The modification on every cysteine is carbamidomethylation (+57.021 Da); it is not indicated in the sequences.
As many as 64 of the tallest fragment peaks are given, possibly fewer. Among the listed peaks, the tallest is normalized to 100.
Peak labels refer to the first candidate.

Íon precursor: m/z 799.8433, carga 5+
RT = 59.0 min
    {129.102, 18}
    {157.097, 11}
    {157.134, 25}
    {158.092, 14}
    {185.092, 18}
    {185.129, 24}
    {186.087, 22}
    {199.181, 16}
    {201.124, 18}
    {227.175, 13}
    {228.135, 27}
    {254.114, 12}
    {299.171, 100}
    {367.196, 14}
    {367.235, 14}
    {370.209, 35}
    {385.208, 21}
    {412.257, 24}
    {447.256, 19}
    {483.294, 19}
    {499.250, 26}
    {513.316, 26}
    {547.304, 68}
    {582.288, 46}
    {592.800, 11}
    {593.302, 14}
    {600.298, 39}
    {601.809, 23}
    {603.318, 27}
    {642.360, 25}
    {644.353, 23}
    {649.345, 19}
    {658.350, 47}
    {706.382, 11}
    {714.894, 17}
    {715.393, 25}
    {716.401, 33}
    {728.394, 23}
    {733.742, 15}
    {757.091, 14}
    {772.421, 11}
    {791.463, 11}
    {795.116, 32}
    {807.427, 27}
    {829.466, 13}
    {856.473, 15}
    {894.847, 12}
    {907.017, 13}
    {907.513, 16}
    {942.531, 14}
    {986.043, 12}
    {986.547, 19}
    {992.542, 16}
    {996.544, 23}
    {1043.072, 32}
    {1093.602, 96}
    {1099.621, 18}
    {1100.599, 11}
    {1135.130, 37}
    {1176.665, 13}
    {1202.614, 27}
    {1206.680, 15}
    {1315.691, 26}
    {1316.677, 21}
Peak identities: 513.32 [y5], 642.36 [y6 +E], 996.54 [y9 +PEK], 1093.60 [y10 +P], 547.30 [y10^2], 1206.68 [y11 +L], 483.29 [y13^3 +KI], 907.02 [y16^2 +YTT], 942.53 [y17^2 +A], 986.04 [y18^2 +S], 1043.07 [y19^2 +N], 1099.62 [y20^2 +I], 1135.13 [y21^2 +A], 757.09 [y21^3], 856.47 [y24^3 +NAI], 185.09 [b2 +PS], 385.21 [b4 +SI], 499.25 [b5 +N], 600.30 [b6 +T], 728.39 [b7 +K], 1202.61 [b11], 601.81 [b11^2], 1315.69 [b12 +L], 658.35 [b12^2], 714.89 [b13^2 +I], 807.43 [b15^2 +NA], 158.09 [y1-NH3], 254.11 [b3-H2O], 367.20 [b4-H2O], 582.29 [b6-H2O], 592.80 [b11-H2O^2], 593.30 [b11-NH3^2], 649.35 [b12-H2O^2], 706.38 [b13-NH3^2], 157.10 [a2], 157.13 [AI-CO internal], 185.13 [AI internal], 186.09 [NA internal], 199.18 [LL-CO internal], 201.12 [SI internal], 227.18 [LL internal], 228.14 [IN internal], 299.17 [INA internal], 370.21 [NAIA internal], 412.26 [LINA internal], 715.39 [b13^2 isotope], 907.51 [y16^2 isotope], 986.55 [y18^2 isotope]
Top hit: PSSINTKTMELLINAIAINSAYTTKILPPEKEGALPR - very strong, 99%
Mods: none
Elemental formula: C178H300N46O55S
Mass error: -0.3 ppm
Explained intensity: 81%
Backbone bonds with an ion: 21 of 36
Observed mass: 3994.180 Da
Residues the ladder does not order: P1-S2, S3-I4, T8-L11, N14-A15, Y22-T24, K25-I26, P29-K31, G33-R37

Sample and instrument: Taxon: Homo sapiens. Fragmentation by HCD.